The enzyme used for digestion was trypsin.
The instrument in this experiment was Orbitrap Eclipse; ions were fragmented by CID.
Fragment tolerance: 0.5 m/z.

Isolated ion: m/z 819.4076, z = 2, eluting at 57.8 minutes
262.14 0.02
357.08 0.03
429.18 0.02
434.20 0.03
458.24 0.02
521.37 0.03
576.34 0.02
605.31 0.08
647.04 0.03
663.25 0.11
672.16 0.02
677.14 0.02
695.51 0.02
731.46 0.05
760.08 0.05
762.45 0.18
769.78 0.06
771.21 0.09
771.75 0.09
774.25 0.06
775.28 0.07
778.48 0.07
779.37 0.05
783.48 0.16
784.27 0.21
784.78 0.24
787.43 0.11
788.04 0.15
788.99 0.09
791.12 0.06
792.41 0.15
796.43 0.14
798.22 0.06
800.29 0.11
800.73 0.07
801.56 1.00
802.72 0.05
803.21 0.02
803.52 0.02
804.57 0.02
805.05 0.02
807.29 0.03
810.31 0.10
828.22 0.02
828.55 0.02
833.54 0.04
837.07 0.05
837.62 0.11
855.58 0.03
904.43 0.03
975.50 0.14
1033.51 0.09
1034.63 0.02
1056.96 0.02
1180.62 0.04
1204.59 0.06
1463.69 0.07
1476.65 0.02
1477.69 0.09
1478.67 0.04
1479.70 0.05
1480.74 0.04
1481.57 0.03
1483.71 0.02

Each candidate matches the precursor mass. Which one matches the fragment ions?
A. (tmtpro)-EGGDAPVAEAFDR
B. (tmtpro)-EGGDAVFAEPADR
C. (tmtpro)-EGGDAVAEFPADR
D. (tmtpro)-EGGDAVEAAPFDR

Option: C; peptide: (tmtpro)-EGGDAVAEFPADR. For the b and y ions, the match counts are 7 for A, 10 for B, 12 for C and 10 for D.

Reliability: almost certain
Fragment ions:
y4	458.24
y5	605.31
y9	975.50
y12	1204.59
b1	434.20
b4	663.25
b6	833.54
b8	1033.51
b9	1180.62
b12	1463.69
y7-H2O	787.43
precursor-H2O^2	810.31
b8 isotope	1034.63